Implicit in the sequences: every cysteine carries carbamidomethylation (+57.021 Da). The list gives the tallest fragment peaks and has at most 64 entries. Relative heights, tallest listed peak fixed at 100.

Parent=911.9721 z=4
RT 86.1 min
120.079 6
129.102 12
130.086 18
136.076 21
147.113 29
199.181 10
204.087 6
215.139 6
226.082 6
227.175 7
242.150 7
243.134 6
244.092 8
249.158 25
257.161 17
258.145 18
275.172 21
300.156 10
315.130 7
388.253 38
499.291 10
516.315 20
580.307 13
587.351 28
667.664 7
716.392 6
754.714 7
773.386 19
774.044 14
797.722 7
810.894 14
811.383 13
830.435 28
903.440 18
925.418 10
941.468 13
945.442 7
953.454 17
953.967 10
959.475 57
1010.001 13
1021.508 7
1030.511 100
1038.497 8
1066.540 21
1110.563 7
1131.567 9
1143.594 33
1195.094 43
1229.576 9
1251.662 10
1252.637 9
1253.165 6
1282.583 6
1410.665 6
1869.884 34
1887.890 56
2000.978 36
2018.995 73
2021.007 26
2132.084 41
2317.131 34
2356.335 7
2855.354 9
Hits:
#1 VETHICANLNEKPNPSTLLEGALIAENEAQLQK [99%]
Elemental formula: C156H258N44O54S
Error: +2.1 ppm
Cleavages seen: 20 of 32
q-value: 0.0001
Protein: Apical sushi protein (PF3D7_0405900, Q8I1W9)
Residues: 585-617
Taxon: Plasmodium falciparum
Precursor neutral mass: 3643.859 Da
Fragment ions: y1-H2O = 129.102 | y1-NH3 = 130.086 | y1 = 147.113 | internal LL-CO = 199.181 | internal TL = 215.139 | internal NE-H2O = 226.082 | internal LL = 227.175 | internal QL = 242.150 | internal LE = 243.134 | internal NE = 244.092 | y2-H2O = 257.161 | y2-NH3 = 258.145 | y2 = 275.172 | internal LEG = 300.156 | internal AEN = 315.130 | y3 = 388.253 | y4-NH3 = 499.291 | y4 = 516.315 | b5 = 580.307 | y5 = 587.351 | y6 = 716.392 | b21+++ = 773.386 | b14++ = 810.894 | b7 = 811.383 | y7 = 830.435 | b8 = 925.418 | y8-H2O = 941.468 | b17++ = 953.454 | y8 = 959.475 | b18++ = 1010.001 | y9 = 1030.511 | b9 = 1038.497 | b19++ = 1066.540 | y10 = 1143.594 | b22++ = 1195.094 | b17-H2O = 1887.890 | b18-H2O = 2000.978 | b18 = 2018.995 | b19 = 2132.084

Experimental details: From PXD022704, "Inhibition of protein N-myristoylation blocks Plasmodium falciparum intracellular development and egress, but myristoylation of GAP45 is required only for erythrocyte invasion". Taxonomy: Plasmodium falciparum 3D7. Recorded for this sample: strain: 3D7; material: schizont-stage parasites (saponin-lysed infected erythrocytes); treatment: vehicle (DMSO); time: 11 hours labelling, 34 to 45 hours post-invasion; medium: RPMI 1640 with Albumax II; extract: YnMyr-labelled proteins, neutravidin enriched. Digestion was done with trypsin. The experiment used Q Exactive as its mass spectrometer.